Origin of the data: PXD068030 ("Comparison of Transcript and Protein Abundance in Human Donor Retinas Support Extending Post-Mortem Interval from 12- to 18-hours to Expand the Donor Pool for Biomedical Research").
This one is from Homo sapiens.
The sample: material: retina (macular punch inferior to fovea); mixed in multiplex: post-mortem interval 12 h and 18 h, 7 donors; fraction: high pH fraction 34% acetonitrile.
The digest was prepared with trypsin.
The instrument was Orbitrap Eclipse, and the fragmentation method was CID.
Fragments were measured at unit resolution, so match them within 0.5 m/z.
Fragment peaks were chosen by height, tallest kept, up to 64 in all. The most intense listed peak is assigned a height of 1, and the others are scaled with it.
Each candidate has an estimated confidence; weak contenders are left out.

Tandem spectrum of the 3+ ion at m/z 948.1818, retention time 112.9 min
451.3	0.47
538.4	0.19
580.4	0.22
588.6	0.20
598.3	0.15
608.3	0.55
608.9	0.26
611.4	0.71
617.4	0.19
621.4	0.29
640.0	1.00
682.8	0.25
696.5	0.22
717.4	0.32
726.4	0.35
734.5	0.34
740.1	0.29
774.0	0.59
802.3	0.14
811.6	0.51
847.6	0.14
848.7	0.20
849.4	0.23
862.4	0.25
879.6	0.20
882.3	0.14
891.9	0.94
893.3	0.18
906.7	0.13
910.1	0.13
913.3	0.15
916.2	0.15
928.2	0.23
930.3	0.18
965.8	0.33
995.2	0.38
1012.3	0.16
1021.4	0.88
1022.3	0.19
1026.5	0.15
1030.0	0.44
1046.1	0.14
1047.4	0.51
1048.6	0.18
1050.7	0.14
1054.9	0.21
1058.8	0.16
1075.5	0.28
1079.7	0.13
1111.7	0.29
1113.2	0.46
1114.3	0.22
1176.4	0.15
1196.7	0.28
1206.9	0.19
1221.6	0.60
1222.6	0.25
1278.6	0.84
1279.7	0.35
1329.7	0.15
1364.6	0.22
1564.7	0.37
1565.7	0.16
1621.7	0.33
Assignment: [TMTpro]-NWIEEVTGMSIGPN[Deamidated]FQLGLK[TMTpro] [probable, 85%] or [TMTpro]-NWIEEVTGMSIGPNFQ[Deamidated]LGLK[TMTpro] [unlikely, 5%]
The fragments leave the site open.
Matched intensity: 53%
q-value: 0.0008
Protein match: Calponin-3 (CNN3, Q15417)
Taxon: Homo sapiens
Stretches of unproven order: N1-V6, P13-F15, G18-L19
Ion assignments under the best match:
| m/z | ion |
|---|---|
| 640.0 | y9++ |
| 1278.6 | y9 |
| 611.4 | y8++ |
| 1221.6 | y8 |
| 774.0 | b11-H2O++ |
| 811.6 | b12++ |
| 451.3 | y1 |
| 1564.7 | b11 |
| 726.4 | b10++ |
| 1279.7 | y9 isotope |
| 734.5 | y4 |
| 1621.7 | b12 |
| 717.4 | b10-H2O++ or y4-NH3 |
| 1111.7 | b17++ |
| 621.4 | y3 |
| 740.1 | y11++ |
| 1196.7 | b19++ |
| 1075.5 | b6 |
| 862.4 | y5 |
| 1222.6 | y8 isotope |
| 682.8 | b9++ |
| 1364.6 | b9 |
| 696.5 | y10++ |
| 1054.9 | b16++ |
| 617.4 | b8++ |
| 1565.7 | b11 isotope |
| 1176.4 | b7 |
| 1046.1 | b16-H2O++ |
| 802.3 | b12-H2O++ |